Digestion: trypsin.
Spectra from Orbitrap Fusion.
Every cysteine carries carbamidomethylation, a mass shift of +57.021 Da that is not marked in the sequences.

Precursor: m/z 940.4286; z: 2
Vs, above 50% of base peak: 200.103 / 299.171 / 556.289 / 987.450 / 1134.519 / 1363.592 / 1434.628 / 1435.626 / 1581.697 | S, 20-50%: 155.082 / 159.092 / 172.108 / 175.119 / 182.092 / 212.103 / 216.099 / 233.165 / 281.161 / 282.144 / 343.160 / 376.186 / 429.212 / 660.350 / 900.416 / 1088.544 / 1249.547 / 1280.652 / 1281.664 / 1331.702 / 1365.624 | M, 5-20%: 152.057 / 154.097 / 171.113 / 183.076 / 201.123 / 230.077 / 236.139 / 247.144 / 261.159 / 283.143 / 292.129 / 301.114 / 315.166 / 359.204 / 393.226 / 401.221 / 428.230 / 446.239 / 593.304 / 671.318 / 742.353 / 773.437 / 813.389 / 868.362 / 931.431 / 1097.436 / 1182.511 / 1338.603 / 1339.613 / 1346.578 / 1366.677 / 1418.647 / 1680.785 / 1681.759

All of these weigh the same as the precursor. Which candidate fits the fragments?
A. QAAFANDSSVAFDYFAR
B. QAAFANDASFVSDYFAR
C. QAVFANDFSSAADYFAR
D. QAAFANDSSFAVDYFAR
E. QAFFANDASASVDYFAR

C

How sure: 0.90
Fragment ions:
171.113 internal-AV
172.108 a2
175.119 y1
182.092 b2-H2O
183.076 b2-NH3
200.103 b2
230.077 internal-ND
247.144 internal-VF
281.161 b3-H2O
282.144 b3-NH3
299.171 b3
301.114 internal-AND
393.226 y3
428.230 b4-H2O
429.212 b4-NH3
446.239 b4
556.289 y4
671.318 y5
742.353 y6
813.389 y7
900.416 y8
931.431 precursor-H2O(2+)
987.450 y9
1134.519 y10
1249.547 y11
1363.592 y12
1434.628 y13
1435.626 y13 iso1
1581.697 y14